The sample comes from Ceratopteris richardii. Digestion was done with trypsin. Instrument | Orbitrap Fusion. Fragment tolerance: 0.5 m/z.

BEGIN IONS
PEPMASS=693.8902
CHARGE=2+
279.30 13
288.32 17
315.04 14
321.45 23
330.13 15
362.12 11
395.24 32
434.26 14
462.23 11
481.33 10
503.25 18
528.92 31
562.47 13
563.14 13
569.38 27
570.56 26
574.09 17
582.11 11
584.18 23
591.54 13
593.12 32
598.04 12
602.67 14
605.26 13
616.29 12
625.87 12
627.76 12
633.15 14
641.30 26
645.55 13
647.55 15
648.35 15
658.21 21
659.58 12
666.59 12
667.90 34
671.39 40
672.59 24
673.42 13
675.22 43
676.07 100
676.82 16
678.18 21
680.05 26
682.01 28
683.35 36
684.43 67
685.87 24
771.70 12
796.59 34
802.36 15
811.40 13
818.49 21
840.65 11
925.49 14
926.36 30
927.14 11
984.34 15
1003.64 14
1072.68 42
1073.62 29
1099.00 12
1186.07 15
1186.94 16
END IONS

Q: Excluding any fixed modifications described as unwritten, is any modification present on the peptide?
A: No modifications to list.

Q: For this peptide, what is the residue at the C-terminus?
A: R = arginine.

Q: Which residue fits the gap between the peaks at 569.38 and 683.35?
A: A gap of 113.97 fits asparagine (N), residue mass 114.04.

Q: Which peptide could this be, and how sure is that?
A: NSLFELNPIALR, 99%

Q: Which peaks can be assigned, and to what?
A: 288.32 y2; 434.26 a4; 462.23 b4; 569.38 y5; 683.35 y6; 684.43 p-H2O++; 796.59 y7; 818.49 b7; 925.49 y8; 1072.68 y9; 1073.62 y9 isotope

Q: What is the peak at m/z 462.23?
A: m/z 462.23 is assigned as b4, that is, the first 4 residues (NSLF), charge 1+.